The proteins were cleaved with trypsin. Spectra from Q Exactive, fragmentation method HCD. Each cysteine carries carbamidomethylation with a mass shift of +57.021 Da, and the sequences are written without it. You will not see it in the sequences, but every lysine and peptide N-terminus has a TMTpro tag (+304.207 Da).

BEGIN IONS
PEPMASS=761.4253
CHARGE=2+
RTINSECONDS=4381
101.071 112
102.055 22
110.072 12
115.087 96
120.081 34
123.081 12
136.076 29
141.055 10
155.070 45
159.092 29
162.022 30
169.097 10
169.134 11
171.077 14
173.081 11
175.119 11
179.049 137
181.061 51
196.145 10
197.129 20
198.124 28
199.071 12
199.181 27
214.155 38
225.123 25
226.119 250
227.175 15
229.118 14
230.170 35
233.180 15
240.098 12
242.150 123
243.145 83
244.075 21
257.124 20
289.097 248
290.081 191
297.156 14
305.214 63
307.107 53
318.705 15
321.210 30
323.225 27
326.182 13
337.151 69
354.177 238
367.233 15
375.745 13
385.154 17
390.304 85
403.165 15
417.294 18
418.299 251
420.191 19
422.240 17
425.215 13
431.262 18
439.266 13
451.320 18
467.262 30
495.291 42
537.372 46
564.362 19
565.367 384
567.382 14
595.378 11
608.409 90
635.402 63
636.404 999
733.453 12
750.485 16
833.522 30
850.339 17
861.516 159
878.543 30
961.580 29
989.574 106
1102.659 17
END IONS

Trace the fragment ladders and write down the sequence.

A precursor at m/z 761.4253 with charge 2+ means a neutral mass of 1520.836 Da.

From the C-terminus, the y series, with water plus one proton (19.018) as its origin:
y1 179.049: +160.031 = C(+57.02)
y2 307.107: +128.058 = Q
y3 420.191: +113.084 = L/I
Mass difference, last y ion to MH+: 1101.65 = a gap, not read here

Series: b; read from: N-terminus; start: a proton (1.007):
b1 418.299: +417.292 = L/I with the terminal +304.21
b2 565.367: +147.068 = F
b3 636.404: +71.037 = A
b4 733.453: +97.049 = P
b5 861.516: +128.063 = Q
b6 989.574: +128.058 = Q
b7 1102.659: +113.085 = L/I
Going from the last b ion to the whole peptide (MH+ minus water): 401.17 = a gap, not read here

LFAPQQILQC is the matched peptide, and its calculated mass is 1520.835 Da. Note that the steps do not separate L from I.

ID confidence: 99%
Assignments:
636.404  b(3)+
565.367  b(2)+
418.299  b(1)+
226.119  int. PQ
289.097  y(2)-H2O+
354.177  int. PQQ
290.081  y(2)-NH3+
861.516  b(5)+
179.049  y(1)+
242.150  int. QI
101.071  Q immonium
989.574  b(6)+
608.409  a(3)+
390.304  a(1)+
305.214  tag ion
307.107  y(2)+
537.372  a(2)+
214.155  int. QI-CO
120.081  F immonium
467.262  int. PQQI
833.522  a(5)+
961.580  a(6)+
198.124  int. PQ-CO
199.181  int. IL-CO
257.124  int. QQ
420.191  y(3)+
1102.659  b(7)+
227.175  int. IL
403.165  y(3)-NH3+
297.156  int. APQ
425.215  int. APQQ
733.453  b(4)+
169.097  int. AP